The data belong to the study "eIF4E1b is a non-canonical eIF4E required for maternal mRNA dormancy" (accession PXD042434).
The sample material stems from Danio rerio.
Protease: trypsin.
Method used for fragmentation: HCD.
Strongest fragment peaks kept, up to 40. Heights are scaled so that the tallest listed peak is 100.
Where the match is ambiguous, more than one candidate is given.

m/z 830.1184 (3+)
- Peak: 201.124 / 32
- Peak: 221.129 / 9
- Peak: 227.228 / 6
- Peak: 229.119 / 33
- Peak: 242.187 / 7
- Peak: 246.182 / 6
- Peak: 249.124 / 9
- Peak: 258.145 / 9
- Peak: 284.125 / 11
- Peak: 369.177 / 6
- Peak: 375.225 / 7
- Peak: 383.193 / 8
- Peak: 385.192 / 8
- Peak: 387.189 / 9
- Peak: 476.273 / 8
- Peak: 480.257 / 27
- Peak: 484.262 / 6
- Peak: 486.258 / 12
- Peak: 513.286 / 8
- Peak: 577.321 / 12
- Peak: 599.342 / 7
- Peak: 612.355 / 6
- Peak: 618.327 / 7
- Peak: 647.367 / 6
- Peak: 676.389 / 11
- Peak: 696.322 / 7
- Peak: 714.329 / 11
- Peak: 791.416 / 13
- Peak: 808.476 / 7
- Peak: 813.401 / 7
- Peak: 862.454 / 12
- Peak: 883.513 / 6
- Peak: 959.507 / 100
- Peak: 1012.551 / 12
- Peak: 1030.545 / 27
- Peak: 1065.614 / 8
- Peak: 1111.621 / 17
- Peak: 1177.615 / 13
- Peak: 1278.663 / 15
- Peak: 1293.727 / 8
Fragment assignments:
246.182  y(2)
375.225  y(3)
476.273  y(4)
577.321  y(5)
676.389  y(6)
791.416  y(7)
862.454  y(8)
959.507  y(9)
480.257  y(9)++
1030.545  y(10)
1177.615  y(11)
1278.663  y(12)
229.119  b(2)
387.189  b(4)
486.258  b(5)
599.342  b(6)
1012.551  b(10)
1111.621  b(11)
369.177  b(4)-H2O
1293.727  b(13)-H2O
647.367  b(13)-H2O++
201.124  a(2)
221.129  internal TF-CO
242.187  internal LK
249.124  internal TF
258.145  internal TGV
284.125  internal PAN[+0.9840]
383.193  internal PAN[+0.9840]V
385.192  internal PGMV
484.262  internal PGMVV
Possible peptides:
  VETGVLKPGMVVTFAPAN[+0.9840]VTTEVK	99%
Modified residues: deamidation on N18 | Calculated mass: 2487.3295 Da | Precursor mass error: +1.6 ppm | Explained intensity: 87% | From protein: Elongation factor 1-alpha (eef1a, Q92005) | Observed mass: 2487.333 Da | Order not shown by the fragments: V1-E2, T3-G4, K7-M10, V23-K24